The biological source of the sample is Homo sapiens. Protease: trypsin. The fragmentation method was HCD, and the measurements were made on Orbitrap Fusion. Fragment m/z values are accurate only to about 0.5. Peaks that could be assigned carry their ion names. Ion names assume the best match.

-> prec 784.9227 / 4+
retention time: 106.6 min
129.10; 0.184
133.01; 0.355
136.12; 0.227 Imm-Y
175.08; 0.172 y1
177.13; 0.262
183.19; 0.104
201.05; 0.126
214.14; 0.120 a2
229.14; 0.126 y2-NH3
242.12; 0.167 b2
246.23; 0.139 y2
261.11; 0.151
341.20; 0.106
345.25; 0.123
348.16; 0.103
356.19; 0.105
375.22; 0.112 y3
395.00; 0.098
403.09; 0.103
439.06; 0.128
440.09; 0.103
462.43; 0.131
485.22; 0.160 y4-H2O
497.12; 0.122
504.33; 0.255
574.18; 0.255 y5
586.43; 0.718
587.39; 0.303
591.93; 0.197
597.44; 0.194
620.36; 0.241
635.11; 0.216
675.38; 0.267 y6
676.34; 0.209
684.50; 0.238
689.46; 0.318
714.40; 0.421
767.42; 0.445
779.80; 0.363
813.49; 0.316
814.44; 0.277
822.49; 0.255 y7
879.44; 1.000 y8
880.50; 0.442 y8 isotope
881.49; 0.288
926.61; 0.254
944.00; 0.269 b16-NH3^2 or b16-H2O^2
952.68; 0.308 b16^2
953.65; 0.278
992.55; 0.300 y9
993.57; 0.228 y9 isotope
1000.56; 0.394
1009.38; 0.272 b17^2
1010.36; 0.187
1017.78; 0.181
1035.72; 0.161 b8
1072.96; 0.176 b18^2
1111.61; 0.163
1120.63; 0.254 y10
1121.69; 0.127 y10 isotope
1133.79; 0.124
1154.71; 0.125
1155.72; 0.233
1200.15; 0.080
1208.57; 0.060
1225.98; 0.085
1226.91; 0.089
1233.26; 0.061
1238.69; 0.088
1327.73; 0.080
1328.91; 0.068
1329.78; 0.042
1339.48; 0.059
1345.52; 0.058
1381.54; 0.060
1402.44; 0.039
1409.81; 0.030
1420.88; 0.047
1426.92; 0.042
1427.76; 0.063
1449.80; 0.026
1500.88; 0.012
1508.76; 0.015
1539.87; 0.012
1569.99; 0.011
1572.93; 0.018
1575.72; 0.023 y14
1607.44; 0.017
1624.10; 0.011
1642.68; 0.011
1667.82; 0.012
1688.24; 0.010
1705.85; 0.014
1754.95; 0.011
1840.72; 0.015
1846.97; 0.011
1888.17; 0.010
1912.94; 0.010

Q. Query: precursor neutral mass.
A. Computed: 3135.662 Da. Method: (m/z − 1.00728) × 4.

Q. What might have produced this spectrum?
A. {"QLFKELYIDPSKVDNLLQLGFTAQEAR": "confident, 99%"}

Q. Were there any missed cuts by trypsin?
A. Number missed: 2, directly after K4 and K12.

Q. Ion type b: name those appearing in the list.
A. b2, b8, b16, b17 and b18.